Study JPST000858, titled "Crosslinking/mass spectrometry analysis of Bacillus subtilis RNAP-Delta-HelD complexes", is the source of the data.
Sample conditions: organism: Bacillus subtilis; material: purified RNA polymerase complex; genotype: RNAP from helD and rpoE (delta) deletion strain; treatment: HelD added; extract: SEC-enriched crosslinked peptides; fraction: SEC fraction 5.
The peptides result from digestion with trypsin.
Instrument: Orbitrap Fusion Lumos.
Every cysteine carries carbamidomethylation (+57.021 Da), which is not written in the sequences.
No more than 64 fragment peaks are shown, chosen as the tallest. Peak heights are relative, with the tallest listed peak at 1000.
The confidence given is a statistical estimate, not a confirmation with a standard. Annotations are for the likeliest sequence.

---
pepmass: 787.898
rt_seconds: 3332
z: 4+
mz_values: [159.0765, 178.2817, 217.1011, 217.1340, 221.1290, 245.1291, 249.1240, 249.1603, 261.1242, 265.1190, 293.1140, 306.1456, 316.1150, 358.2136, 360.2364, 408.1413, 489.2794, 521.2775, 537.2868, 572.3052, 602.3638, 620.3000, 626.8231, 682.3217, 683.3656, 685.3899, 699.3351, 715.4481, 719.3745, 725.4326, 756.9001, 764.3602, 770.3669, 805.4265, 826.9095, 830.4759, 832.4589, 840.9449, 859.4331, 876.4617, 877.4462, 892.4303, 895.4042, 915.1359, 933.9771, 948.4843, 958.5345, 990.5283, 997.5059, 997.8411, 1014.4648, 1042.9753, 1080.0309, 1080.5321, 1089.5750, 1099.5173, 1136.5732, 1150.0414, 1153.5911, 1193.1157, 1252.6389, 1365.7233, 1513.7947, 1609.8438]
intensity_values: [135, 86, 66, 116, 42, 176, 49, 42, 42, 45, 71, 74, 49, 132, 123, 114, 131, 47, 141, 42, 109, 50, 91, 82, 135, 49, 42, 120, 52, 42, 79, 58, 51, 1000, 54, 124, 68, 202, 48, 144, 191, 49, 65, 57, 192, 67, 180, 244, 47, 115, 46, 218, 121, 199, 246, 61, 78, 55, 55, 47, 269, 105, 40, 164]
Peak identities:
360.2364  y3 +GRK
489.2794  y4 +E
602.3638  y5 +I
715.4481  y6 +L
830.4759  y7 +D
958.5345  y8 +Q
1089.5750  y9 +M
1252.6389  y10 +Y
626.8231  y10^2+
1365.7233  y11 +L
683.3656  y11^2+
756.9001  y12^2+ +F
1609.8438  y13 +P
805.4265  y13^2+
537.2868  y13^3+
840.9449  y14^2+ +A
876.4617  y15^2+ +A
933.9771  y16^2+ +D
1080.0309  y18^2+ +YE
1136.5732  y19^2+ +L
1193.1157  y20^2+ +L
948.4843  y24^3+
997.5059  y25^3+ +F
159.0765  b2 +SA
306.1456  b3 +F
764.3602  b7
877.4462  b8 +L
990.5283  b9 +L
1153.5911  b10 +Y
699.3351  b12^2+ +ED
770.3669  b14^2+ +AA
892.4303  b16^2+ +PF
859.4331  b8-18
217.1340  int PF-28
221.1290  int FT-28
245.1291  int PF
249.1240  int FT
265.1190  int YE-28
293.1140  int YE
316.1150  int EDA
358.2136  int PFL
408.1413  int YED
521.2775  int PFLY
997.8411  y25^3+ M+1
1080.5321  y18^2+ M+1
Suggested sequence: SAFTDNKLLYEDAAPFLYMQDLIEGRK (confidence 99%)
Monoisotopic mass: 3147.5587 Da; Matched intensity: 83%; Precursor neutral mass: 3147.563 Da